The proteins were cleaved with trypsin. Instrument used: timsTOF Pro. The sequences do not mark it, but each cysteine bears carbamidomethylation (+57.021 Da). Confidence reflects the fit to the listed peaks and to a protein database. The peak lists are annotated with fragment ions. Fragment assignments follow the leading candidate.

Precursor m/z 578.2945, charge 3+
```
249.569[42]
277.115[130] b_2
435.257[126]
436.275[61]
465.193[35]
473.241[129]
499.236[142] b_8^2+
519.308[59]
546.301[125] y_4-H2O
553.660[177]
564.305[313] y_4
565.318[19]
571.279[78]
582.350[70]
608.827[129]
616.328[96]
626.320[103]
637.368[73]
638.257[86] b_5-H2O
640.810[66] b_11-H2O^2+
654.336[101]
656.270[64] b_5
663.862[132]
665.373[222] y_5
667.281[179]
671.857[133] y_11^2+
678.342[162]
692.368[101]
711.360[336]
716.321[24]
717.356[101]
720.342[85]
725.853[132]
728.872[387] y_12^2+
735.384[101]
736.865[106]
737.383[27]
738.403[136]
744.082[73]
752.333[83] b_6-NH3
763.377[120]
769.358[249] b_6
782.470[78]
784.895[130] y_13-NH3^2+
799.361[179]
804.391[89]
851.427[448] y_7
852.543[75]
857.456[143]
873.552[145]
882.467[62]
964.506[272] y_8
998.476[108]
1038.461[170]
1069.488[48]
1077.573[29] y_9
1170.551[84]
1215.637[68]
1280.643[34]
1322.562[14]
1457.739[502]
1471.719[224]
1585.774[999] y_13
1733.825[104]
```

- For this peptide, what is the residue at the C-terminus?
  That is arginine (R).

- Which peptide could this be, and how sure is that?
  {"FENQHLLDATEIFR": "99%"}